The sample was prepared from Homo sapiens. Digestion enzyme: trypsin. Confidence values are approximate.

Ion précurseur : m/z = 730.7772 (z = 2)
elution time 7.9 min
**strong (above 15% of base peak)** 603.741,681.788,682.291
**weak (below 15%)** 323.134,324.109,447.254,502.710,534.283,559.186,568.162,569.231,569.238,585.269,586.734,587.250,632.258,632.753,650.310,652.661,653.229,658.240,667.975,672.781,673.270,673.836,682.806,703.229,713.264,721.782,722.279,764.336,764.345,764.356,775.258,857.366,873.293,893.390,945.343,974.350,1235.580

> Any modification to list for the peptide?
Yes, namely phosphorylation on S3.

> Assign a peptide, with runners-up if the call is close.
* VGS(ph)DEEDDSGKDK: 0.99

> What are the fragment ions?
447.254 is y4 | 502.710 is y9-H2O^2+ | 534.283 is y5 | 568.162 is b5 | 569.231 is y10^2+ | 603.741 is y11-H3PO4^2+ | 632.258 is y12-H3PO4^2+ | 681.788 is prec-H3PO4^2+ | 682.291 is prec-H3PO4^2+ 13C | 721.782 is prec-H2O^2+ | 722.279 is prec-H2O^2+ 13C | 764.345 is y7 | 893.390 is y8

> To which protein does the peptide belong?
Heat shock protein HSP 90-beta (HSP90AB1, P08238), residues 253 to 265; number of other genes with the same peptide: 1.

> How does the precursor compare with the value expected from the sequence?
The m/z should be 730.7749 in theory, so the error is +3.2 ppm.